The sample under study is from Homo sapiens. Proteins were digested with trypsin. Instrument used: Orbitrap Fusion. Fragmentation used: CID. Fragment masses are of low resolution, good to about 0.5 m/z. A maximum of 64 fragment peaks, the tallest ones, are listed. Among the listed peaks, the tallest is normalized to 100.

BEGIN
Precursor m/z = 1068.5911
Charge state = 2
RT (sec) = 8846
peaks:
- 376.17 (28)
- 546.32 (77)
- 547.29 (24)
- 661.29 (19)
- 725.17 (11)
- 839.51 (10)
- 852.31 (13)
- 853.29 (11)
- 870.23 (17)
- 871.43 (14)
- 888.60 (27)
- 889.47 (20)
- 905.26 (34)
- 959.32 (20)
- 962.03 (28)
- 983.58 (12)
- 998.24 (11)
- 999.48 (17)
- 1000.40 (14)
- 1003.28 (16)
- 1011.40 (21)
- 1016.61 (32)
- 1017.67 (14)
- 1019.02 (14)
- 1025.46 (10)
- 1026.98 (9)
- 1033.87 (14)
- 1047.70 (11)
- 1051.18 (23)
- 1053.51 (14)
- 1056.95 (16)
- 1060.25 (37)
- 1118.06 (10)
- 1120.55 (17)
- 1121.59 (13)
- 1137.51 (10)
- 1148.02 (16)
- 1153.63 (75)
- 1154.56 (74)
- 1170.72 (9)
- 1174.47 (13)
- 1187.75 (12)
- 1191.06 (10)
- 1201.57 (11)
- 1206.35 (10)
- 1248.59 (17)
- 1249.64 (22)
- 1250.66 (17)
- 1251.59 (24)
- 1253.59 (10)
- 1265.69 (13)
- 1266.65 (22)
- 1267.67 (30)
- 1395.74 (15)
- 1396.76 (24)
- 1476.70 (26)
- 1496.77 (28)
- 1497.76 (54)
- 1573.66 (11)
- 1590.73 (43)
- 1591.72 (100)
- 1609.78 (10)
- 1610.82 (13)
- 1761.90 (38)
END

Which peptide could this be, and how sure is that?
- DVLAQITELHQNLDGLK[+229.1629], probability 99%

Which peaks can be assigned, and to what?
* 546.32 = y3
* 1153.63 = y8
* 1590.73 = b14
* 905.26 = y14^2+
* 1016.61 = y7
* 376.17 = y1
* 1496.77 = y11
* 888.60 = y6
* 547.29 = y3 M+1
* 1266.65 = y9
* 1249.64 = y9-17
* 661.29 = y4
* 999.48 = y7-17
* 1248.59 = b11
* 1250.66 = y9-17 M+1
* 1120.55 = b10
* 1395.74 = y10
* 1017.67 = y7 M+1
* 1000.40 = y7-17 M+1
* 1121.59 = b10 M+1
* 852.31 = b8-18
* 983.58 = b9
* 1573.66 = b14-17
* 1609.78 = y12

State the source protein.
Laminin subunit alpha-2 (LAMA2, P24043), residues 2050 to 2066.

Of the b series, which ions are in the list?
b9, b10, b11 and b14.

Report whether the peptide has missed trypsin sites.
No missed sites.